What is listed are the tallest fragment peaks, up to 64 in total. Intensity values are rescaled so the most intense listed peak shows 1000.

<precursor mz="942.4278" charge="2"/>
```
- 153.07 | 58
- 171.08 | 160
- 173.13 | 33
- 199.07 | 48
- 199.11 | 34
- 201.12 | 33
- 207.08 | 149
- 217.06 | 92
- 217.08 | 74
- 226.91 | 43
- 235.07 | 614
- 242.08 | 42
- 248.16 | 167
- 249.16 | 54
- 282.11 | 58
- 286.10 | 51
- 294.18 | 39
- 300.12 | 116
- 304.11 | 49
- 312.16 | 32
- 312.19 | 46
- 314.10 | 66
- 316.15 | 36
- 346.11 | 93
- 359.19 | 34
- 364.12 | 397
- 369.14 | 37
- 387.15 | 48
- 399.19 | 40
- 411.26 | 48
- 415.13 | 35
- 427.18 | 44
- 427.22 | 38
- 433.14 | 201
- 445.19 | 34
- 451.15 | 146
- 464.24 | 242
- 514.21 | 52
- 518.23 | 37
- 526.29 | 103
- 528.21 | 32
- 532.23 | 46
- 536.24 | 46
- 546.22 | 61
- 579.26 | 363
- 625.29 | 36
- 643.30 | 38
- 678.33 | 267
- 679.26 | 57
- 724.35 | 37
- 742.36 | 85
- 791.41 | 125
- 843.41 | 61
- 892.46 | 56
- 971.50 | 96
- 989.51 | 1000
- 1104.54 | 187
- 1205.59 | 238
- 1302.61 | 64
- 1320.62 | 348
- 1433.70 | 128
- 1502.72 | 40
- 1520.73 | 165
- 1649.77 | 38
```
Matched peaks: y2 +TK = 248.16; y4 +SQ[+0.9840] = 464.24; y5 +N[+0.9840] = 579.26; y6 +V = 678.33; y7 +L = 791.41; y8 +T = 892.46; y9 +P = 989.51; y10 +D = 1104.54; y11 +T = 1205.59; y12 +D = 1320.62; y13 +L = 1433.70; y14 +S = 1520.73; y15 +E = 1649.77; b2 +M[+15.9949]S = 235.07; b3 +E = 364.12; b4 +S = 451.15; b6 +LD = 679.26; y3-H2O = 359.19; y9-H2O = 971.50; y12-H2O = 1302.61; y14-H2O = 1502.72; b2-CH4SO = 171.08; b2-H2O = 217.06; b3-CH4SO = 300.12; b3-H2O = 346.11; b4-CH4SO = 387.15; b4-H2O = 433.14; b5-H2O = 546.22; a2 = 207.08; int. SL-CO = 173.13; int. SE-H2O = 199.07; int. PT = 199.11; int. SL = 201.12; int. SE = 217.08; int. SES-H2O = 286.10; int. PTL-H2O = 294.18; int. SES = 304.11; int. PTL = 312.19; int. SLD = 316.15; int. PTLV = 411.26; int. DPTL = 427.22; int. ESLD = 445.19; int. PTLVN[+0.9840] = 526.29
Rank 1: M[+15.9949]SESLDTDPTLVN[+0.9840]SQ[+0.9840]TK [near certain, 99%]
PTMs: oxidation on M1, deamidation on N13 and deamidation on Q15; Formula: C76H126N18O35S; Mass error: +3.0 ppm; Neutral mass: 1882.841 Da

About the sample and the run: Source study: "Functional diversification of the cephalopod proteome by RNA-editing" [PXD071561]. The specimen is from Doryteuthis pealeii. The study examines how extensive ADAR-mediated RNA editing in the squid Doryteuthis pealeii diversifies its proteome. Recoded peptides were measured by quantitative proteomics, together with acetylation, ADP-ribosylation and ubiquitin enrichments and matching abundance runs, to assess effects on protein stability, localization, modifications and activity. Digestion: trypsin. Fragmentation: HCD; instrument: Orbitrap Exploris 480.